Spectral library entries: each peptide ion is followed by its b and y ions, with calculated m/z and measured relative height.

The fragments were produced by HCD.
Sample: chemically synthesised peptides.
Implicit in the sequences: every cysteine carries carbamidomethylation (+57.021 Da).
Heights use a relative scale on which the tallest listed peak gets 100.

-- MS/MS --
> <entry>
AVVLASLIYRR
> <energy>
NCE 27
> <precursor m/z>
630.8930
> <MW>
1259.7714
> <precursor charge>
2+
[171.113,59%] b2
[175.119,100%] y1
[270.181,100%] b3
[331.220,8%] y2
[360.729,4%] y5²⁺
[383.265,32%] b4
[404.245,7%] y6²⁺
[439.764,6%] y7²⁺
[454.302,18%] b5
[494.283,15%] y3
[496.306,32%] y8²⁺
[541.334,10%] b6
[545.840,72%] y9²⁺
[595.374,12%] y10²⁺
[607.367,18%] y4
[654.419,7%] b7
[720.452,8%] y5
[767.503,7%] b8
[807.484,31%] y6
[878.521,34%] y7
[991.605,19%] y8
[1086.667,49%] b10
[1090.673,7%] y9

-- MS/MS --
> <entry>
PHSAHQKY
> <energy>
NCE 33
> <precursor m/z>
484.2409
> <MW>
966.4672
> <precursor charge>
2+
[182.081,4%] y1
[235.119,100%] b2
[310.176,26%] y2
[322.151,4%] b3
[329.656,10%] b6²⁺
[393.188,4%] b4
[393.704,20%] b7²⁺
[435.714,47%] y7²⁺
[438.235,7%] y3
[530.247,20%] b5
[575.294,13%] y4
[646.331,7%] y5
[658.306,16%] b6
[733.363,53%] y6
[870.422,20%] y7

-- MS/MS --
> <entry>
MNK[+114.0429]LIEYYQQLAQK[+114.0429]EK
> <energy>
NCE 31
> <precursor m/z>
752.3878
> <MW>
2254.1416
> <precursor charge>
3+
[147.113,10%] y1
[246.091,5%] b2
[276.155,10%] y2
[488.229,21%] b3
[503.755,3%] b7²⁺
[518.293,31%] y3
[543.799,3%] y8²⁺
[585.287,3%] b8²⁺
[601.313,16%] b4
[625.330,6%] y9²⁺
[646.352,26%] y4
[649.316,4%] b9²⁺
[713.345,9%] b10²⁺
[714.397,19%] b5
[717.389,100%] y5
[771.383,4%] y11²⁺
[830.473,66%] y6
[843.439,22%] b6
[884.467,4%] y13²⁺
[958.532,39%] y7
[1005.536,5%] y14²⁺
[1006.503,37%] b7
[1062.558,3%] y15²⁺
[1086.590,22%] y8
[1169.566,14%] b8
[1249.654,8%] y9
[1297.625,6%] b9

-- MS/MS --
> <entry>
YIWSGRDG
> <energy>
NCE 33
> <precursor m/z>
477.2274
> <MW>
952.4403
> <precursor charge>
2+
[277.155,5%] b2
[404.189,7%] y4
[491.221,25%] y5
[677.300,100%] y6
[790.384,6%] y7

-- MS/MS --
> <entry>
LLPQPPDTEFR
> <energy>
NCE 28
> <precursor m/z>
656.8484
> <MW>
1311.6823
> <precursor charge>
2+
[227.175,5%] b2
[322.187,4%] y2
[382.682,2%] y6²⁺
[431.209,61%] y7²⁺
[452.287,1%] b4
[543.764,52%] y9²⁺
[552.278,5%] y4
[600.306,2%] y10²⁺
[667.305,2%] y5
[764.357,7%] y6
[861.410,100%] y7
[989.469,2%] y8
[1086.521,16%] y9

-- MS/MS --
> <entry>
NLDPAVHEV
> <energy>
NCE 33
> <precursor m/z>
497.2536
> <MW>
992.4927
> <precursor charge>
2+
[118.086,3%] y1
[228.134,57%] b2
[247.129,3%] y2
[326.177,21%] y6²⁺
[343.161,17%] b3
[384.188,88%] y3
[483.256,17%] y4
[554.293,10%] y5
[651.346,100%] y6
[766.373,25%] y7

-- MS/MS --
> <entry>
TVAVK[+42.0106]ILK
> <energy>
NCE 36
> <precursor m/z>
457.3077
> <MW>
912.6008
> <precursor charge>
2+
[147.113,51%] y1
[201.123,83%] b2
[260.197,50%] y2
[272.160,19%] b3
[321.731,2%] y5²⁺
[371.229,3%] b4
[373.281,45%] y3
[543.386,48%] y4
[642.455,26%] y5
[713.492,100%] y6
[812.560,3%] y7

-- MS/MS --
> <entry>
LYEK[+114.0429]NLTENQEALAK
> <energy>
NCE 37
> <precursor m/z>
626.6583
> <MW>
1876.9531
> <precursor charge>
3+
[147.113,63%] y1
[218.150,100%] y2
[277.155,54%] b2
[331.234,61%] y3
[387.211,6%] y7²⁺
[402.271,79%] y4
[406.197,9%] b3
[531.314,51%] y5
[648.335,16%] b4
[659.372,25%] y6
[762.378,21%] b5
[773.415,64%] y7
[875.462,8%] b6
[902.458,59%] y8
[1003.505,50%] y9
[1116.589,15%] y10
[1230.632,24%] y11

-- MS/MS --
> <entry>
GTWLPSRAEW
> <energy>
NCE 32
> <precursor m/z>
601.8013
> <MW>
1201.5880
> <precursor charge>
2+
[205.097,3%] y1
[345.156,11%] b3
[373.185,6%] y6²⁺
[648.310,2%] y5
[745.363,100%] y6
[858.447,13%] y7
[998.505,3%] b9
[1044.526,3%] y8

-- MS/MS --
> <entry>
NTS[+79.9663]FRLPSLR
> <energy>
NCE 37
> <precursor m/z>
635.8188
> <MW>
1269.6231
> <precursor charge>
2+
[175.119,100%] y1
[216.098,5%] b2
[288.203,6%] y2
[371.240,10%] y6²⁺
[375.235,8%] y3
[444.774,47%] y7²⁺
[472.288,93%] y4
[585.372,61%] y5

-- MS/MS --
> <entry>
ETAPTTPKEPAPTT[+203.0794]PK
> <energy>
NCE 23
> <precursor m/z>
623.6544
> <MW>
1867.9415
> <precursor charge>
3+
[231.098,12%] b2
[244.166,5%] y2
[302.135,8%] b3
[373.700,52%] y5²⁺
[457.745,30%] y7²⁺
[478.240,1%] b9²⁺
[526.767,2%] b10²⁺
[548.293,4%] y3
[562.285,6%] b11²⁺
[634.840,32%] y10²⁺
[649.340,2%] y4
[685.364,10%] y11²⁺
[735.888,9%] y12²⁺
[746.393,85%] y5
[784.414,100%] y13²⁺
[817.430,3%] y6
[819.933,52%] y14²⁺
[870.457,6%] y15²⁺
[914.483,17%] y7
[955.473,3%] b9
[1043.526,3%] y8
[1123.563,4%] b11

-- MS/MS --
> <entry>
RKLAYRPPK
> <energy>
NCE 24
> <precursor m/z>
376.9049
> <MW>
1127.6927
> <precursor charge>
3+
[147.113,15%] y1
[199.647,13%] b3²⁺
[235.166,31%] b4²⁺
[244.166,12%] y2
[285.203,25%] b2
[316.698,10%] b5²⁺
[341.218,30%] y3
[366.214,15%] y6²⁺
[394.748,92%] b6²⁺
[398.287,15%] b3
[422.756,7%] y7²⁺
[443.275,100%] b7²⁺
[469.325,10%] b4
[486.803,6%] y8²⁺
[491.801,22%] b8²⁺
[497.319,25%] y4
[660.383,50%] y5
[731.420,28%] y6
[844.504,10%] y7